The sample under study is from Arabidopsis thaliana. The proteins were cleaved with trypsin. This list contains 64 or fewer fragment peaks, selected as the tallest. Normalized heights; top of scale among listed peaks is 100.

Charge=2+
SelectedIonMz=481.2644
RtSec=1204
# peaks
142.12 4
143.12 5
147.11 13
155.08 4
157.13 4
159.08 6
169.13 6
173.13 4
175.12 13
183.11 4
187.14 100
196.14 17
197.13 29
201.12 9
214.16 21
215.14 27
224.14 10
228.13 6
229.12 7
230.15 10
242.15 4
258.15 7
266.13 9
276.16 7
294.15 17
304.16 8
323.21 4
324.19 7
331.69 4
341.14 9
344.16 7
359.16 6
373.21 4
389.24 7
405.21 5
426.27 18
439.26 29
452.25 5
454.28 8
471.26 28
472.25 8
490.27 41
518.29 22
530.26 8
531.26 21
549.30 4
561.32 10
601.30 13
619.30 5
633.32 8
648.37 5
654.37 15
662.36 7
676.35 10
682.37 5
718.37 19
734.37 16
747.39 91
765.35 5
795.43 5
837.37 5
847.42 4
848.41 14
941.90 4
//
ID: TIADATIEK
Confidence: confident, 99%
Explained intensity: 37%
Protein: Protein XAP5 CIRCADIAN TIMEKEEPER (XCT, Q8H110)
Assignments: y1 (147.11); a2 (187.14); b2-H2O (197.13); b2 (215.14); y2-H2O (258.15); y2 (276.16); ADAT internal (359.16); y3 (389.24); y5 (561.32); y6 (676.35); y7 (747.39)